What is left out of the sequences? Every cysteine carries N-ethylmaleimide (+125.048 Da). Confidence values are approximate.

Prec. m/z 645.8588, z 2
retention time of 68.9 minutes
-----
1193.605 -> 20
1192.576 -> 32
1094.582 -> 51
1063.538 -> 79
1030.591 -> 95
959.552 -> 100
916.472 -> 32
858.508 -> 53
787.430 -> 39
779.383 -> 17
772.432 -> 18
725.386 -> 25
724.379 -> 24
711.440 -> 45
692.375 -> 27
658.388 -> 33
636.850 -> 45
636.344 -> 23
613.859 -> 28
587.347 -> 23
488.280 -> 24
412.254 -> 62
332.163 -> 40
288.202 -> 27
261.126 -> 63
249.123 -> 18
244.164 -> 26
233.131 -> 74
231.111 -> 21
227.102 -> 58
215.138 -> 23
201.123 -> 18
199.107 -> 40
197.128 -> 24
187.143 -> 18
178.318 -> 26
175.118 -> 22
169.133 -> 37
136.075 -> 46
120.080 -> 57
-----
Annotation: 959.552 (y9); 1030.591 (y10); 233.131 (a2); 261.126 (b2); 412.254 (y4); 120.080 (immonium F); 858.508 (y8); 636.850 (prec-H2O^2); 711.440 (y7); 332.163 (b3); 613.859 (prec-CH4SO^2); 244.164 (y2); 197.128 (b2-CH4SO); 231.111 (internal-TF-H2O); 249.123 (internal-TF)
Proposed sequence: M(+15.99)LATFSVLPAPK - secure, 99%
Formula: C60H99N13O16S; Monoisotopic mass: 1289.7053 Da; Precursor error: -1.8 ppm

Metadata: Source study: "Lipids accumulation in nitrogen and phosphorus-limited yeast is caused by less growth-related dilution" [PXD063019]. Organisms in this study: Yarrowia lipolytica and Rhodotorula toruloides. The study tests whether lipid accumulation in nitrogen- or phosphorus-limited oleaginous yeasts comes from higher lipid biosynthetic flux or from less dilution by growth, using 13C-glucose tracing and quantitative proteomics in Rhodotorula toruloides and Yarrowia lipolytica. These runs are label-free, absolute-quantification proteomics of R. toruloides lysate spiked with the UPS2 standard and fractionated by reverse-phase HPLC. Experimental condition: strain: IFO0880; material: cells; method: label-free data-dependent acquisition, Orbitrap Fusion Lumos. The protein sample was treated with trypsin for digestion. Fragmentation | HCD.